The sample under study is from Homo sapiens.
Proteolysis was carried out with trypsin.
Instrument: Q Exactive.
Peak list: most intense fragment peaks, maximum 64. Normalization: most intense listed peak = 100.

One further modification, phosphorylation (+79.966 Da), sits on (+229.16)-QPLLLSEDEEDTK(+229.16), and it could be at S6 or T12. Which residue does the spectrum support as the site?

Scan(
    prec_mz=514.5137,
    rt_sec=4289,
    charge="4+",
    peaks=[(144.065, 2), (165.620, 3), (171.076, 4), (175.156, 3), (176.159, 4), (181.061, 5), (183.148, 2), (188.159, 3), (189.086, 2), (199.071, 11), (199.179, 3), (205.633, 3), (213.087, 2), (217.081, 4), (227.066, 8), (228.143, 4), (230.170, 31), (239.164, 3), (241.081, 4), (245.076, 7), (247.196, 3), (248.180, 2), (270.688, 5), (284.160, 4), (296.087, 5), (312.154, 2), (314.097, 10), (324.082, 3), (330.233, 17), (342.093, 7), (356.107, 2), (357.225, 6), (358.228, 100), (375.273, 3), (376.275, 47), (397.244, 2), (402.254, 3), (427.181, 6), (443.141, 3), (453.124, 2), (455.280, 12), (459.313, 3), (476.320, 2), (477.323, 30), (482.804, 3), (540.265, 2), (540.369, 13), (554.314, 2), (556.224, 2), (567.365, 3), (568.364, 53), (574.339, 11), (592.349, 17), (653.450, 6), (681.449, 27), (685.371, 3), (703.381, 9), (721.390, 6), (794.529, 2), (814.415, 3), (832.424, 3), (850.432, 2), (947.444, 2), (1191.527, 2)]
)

It sits on S6: (+229.16)-QPLLLS(+79.97)EDEEDTK(+229.16). y2 at 477.323, y3 at 592.349 and y4 at 721.390 will fit S6 but will not fit T12.

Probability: 99%
Fragment ions: 376.275: y1, 477.323: y2, 239.164: y2++, 592.349: y3, 721.390: y4, 850.432: y5, 358.228: b1, 455.280: b2, 568.364: b3, 681.449: b4, 794.529: b5, 459.313: y2-H2O, 574.339: y3-H2O, 703.381: y4-H2O, 832.424: y5-H2O, 947.444: y6-H2O, 330.233: a1, 540.369: a3, 653.450: a4, 189.086: int(DT-CO), 199.071: int(DT-H2O), 217.081: int(DT), 227.066: int(ED-H2O), 245.076: int(ED), 230.170: cleaved tag